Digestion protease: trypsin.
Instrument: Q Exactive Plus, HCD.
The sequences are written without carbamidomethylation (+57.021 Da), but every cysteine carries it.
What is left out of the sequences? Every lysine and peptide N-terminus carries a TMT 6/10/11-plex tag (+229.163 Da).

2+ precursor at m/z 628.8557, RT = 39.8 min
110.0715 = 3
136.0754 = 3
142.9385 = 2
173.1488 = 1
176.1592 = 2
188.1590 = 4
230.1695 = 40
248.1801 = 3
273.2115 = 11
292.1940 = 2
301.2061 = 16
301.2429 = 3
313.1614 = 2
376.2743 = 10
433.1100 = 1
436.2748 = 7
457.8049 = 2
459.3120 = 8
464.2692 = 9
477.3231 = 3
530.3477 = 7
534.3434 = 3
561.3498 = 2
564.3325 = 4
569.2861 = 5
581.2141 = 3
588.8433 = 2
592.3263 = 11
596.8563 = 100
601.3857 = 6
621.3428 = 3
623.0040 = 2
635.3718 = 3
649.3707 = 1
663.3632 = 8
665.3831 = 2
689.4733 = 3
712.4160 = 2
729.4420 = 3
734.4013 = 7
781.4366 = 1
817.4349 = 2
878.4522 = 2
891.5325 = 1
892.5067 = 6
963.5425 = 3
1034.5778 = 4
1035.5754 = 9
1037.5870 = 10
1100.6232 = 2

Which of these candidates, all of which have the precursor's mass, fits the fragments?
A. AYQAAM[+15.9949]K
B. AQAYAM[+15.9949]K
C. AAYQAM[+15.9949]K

A fits best.

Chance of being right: 0.99
Peak assignments:
Y immonium: 136.0754
cleaved tag: 230.1695
a1: 273.2115
b1: 301.2061
y1: 376.2743
a2: 436.2748
y2-64: 459.3120
b2: 464.2692
y3-64: 530.3477
a3: 564.3325
b3: 592.3263
precursor-64^2: 596.8563
y4-64: 601.3857
a4: 635.3718
b4: 663.3632
y4: 665.3831
y5-64: 729.4420
b5: 734.4013
b6-64: 817.4349
y6-64: 892.5067